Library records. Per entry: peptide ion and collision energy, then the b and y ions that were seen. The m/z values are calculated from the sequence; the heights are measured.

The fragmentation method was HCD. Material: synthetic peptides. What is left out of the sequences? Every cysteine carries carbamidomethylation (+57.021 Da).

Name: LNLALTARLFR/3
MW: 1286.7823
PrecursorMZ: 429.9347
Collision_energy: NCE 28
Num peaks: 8
175.119 4 y1
228.134 21 b2
341.218 2 b3
382.232 8 y6++
438.774 41 y7++
474.293 52 y8++
530.835 100 y9++
587.856 85 y10++

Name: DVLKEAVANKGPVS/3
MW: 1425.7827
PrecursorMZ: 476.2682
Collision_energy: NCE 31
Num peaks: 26
106.050 100 y1
205.118 10 y2
215.103 58 b2
293.166 18 b5++
302.171 10 y3
328.187 13 b3
328.684 3 b6++
336.687 3 y7++
359.193 13 y4
456.282 10 b4
487.287 26 y5
550.309 26 y11++
563.317 42 b11++
585.324 26 b5
601.330 42 y6
606.851 26 y12++
611.843 11 b12++
656.361 100 b6
661.377 5 b13++
672.367 73 y7
755.430 26 b7
771.436 6 y8
826.467 5 b8
842.473 6 y9
940.510 3 b9
971.516 11 y10

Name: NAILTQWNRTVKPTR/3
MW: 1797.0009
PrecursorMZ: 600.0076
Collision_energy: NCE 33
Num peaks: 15
175.119 5 y1
186.087 23 b2
299.171 20 b3
373.219 3 y3
486.291 2 y8++
501.314 3 y4
579.331 7 y9++
599.820 12 b10++
643.360 11 y10++
693.884 49 y11++
701.430 2 y6
750.426 100 y12++
806.968 50 y13++
812.452 1 b14++
842.486 6 y14++

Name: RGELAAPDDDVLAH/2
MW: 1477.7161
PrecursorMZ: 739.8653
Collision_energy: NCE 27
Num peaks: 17
156.077 100 y1
227.114 43 y2
340.198 13 y3
439.266 10 y4
520.736 10 b10++
527.294 3 b5
554.293 3 y5
570.270 7 b11++
598.331 17 b6
662.331 3 b13++
810.410 7 b8
881.400 7 y8
925.437 10 b9
1040.464 43 b10
1139.533 37 b11
1252.617 37 b12
1323.654 77 b13

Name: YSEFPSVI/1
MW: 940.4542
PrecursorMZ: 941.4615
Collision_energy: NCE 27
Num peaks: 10
231.170 11 y2
251.103 6 b2
318.202 5 y3
380.145 21 b3
415.255 100 y4
527.214 12 b4
562.324 15 y5
624.266 4 b5
711.298 3 b6
810.367 10 b7

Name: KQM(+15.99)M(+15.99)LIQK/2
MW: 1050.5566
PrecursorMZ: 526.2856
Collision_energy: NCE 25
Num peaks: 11
147.113 100 y1
257.161 14 b2
275.171 43 y2
389.204 12 b6++
453.233 17 b7++
462.238 10 y7++
664.316 14 b5
777.400 55 b6
795.410 36 y6
905.458 20 b7
923.469 58 y7